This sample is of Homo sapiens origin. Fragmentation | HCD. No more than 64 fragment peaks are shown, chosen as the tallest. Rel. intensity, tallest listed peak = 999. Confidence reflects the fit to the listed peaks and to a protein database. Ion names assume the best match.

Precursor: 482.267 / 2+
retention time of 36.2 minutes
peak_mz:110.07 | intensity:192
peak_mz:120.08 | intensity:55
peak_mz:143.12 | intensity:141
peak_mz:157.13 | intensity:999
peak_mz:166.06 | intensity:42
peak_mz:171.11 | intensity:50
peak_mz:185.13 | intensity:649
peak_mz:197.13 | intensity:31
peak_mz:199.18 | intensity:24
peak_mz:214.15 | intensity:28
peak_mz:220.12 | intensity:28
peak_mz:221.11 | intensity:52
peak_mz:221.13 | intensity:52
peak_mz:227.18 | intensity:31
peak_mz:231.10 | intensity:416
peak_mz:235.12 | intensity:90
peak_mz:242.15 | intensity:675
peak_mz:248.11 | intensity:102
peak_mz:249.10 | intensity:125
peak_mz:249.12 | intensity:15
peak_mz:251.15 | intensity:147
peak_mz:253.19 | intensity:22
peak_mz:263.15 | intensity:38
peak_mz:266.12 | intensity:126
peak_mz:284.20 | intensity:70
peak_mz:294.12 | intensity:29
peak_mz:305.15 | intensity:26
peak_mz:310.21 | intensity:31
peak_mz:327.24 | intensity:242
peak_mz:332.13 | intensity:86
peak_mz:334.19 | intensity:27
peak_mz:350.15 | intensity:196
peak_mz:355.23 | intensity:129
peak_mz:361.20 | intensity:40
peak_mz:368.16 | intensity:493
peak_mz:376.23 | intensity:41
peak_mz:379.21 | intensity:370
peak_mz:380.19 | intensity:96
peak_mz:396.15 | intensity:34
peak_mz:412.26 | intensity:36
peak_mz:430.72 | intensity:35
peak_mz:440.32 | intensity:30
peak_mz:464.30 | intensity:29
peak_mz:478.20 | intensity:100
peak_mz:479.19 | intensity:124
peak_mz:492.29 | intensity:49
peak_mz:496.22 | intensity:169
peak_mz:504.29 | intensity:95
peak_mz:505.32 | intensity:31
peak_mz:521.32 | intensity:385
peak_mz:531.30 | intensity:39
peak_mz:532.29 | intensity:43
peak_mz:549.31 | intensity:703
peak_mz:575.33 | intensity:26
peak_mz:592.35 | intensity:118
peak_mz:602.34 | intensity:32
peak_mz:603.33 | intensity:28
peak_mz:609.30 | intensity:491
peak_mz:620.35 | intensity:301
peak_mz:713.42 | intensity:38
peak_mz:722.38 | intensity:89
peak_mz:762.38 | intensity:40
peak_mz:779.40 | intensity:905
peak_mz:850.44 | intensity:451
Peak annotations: 231.10 -> y(2) +PD, 368.16 -> y(3) +H, 496.22 -> y(4) +Q, 609.30 -> y(5) +L, 305.15 -> y(5)^2, 722.38 -> y(6) +L, 779.40 -> y(7) +G, 850.44 -> y(8) +A, 185.13 -> b(2) +LA, 242.15 -> b(3) +G, 355.23 -> b(4) +L, 350.15 -> y(3)-H2O, 478.20 -> y(4)-H2O, 479.19 -> y(4)-NH3, 762.38 -> y(7)-NH3, 157.13 -> a(2), 214.15 -> a(3), 327.24 -> a(4), 143.12 -> int GL-CO, 171.11 -> int GL, 199.18 -> int LL-CO, 227.18 -> int LL, 235.12 -> int HP, 266.12 -> int QH, 284.20 -> int GLL, 379.21 -> int LQH, 412.26 -> int GLLQ, 492.29 -> int LLQH, 110.07 -> imm. H
Ranking:
1) LAGLLQHPD [99%]
Molecular formula: C43H70N12O13
Explained intensity: 71%
Taxon: Homo sapiens
Measured neutral mass: 962.519 Da